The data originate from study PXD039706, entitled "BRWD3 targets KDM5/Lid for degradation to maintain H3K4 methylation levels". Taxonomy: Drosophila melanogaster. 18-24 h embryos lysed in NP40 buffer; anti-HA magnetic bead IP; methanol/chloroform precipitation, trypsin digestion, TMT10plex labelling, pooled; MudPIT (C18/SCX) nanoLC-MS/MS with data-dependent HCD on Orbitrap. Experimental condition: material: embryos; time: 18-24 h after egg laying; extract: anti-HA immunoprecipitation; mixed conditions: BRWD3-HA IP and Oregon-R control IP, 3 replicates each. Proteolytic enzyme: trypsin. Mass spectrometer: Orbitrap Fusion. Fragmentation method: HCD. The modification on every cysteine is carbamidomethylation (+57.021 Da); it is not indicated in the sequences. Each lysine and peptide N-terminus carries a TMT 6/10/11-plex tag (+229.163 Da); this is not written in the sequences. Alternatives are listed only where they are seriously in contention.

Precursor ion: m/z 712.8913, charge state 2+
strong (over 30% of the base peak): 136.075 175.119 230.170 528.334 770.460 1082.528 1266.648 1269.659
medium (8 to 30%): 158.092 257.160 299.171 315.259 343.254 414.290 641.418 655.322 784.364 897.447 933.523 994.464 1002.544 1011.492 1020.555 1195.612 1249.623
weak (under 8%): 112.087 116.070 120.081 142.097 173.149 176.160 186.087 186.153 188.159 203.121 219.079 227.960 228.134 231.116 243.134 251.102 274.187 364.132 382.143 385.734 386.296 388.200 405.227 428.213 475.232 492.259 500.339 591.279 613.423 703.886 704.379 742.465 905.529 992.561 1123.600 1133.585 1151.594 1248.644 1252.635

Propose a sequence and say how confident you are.
* IANLEYSMVR [99%]

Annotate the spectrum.
112.09 = immonium R-NH3 | 136.08 = immonium Y | 158.09 = y1-NH3 | 175.12 = y1 | 186.09 = int AN | 203.12 = int MV-CO | 219.08 = int SM | 228.13 = int NL | 230.17 = tag ion | 231.12 = int MV | 243.13 = int LE | 251.10 = int YS | 257.16 = y2-NH3 | 274.19 = y2 | 299.17 = int ANL | 315.26 = a1 | 343.25 = b1 | 364.13 = int YSM-H2O | 382.14 = int YSM | 386.30 = a2 | 388.20 = y3-NH3 | 405.23 = y3 | 414.29 = b2 | 428.21 = int ANLE | 475.23 = y4-NH3 | 492.26 = y4 | 500.34 = a3 | 528.33 = b3 | 613.42 = a4 | 641.42 = b4 | 655.32 = y5 | 703.89 = p-H2O²⁺ | 704.38 = p-NH3²⁺ | 742.47 = a5 | 770.46 = b5 | 784.36 = y6 | 897.45 = y7 | 905.53 = a6 | 933.52 = b6 | 992.56 = a7 | 994.46 = y8-NH3 | 1002.54 = b7-H2O | 1011.49 = y8 | 1020.56 = b7 | 1082.53 = y9 | 1123.60 = a8 | 1133.59 = b8-H2O | 1151.59 = b8

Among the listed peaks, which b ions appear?
b1, b2, b3, b4, b5, b6, b7 and b8.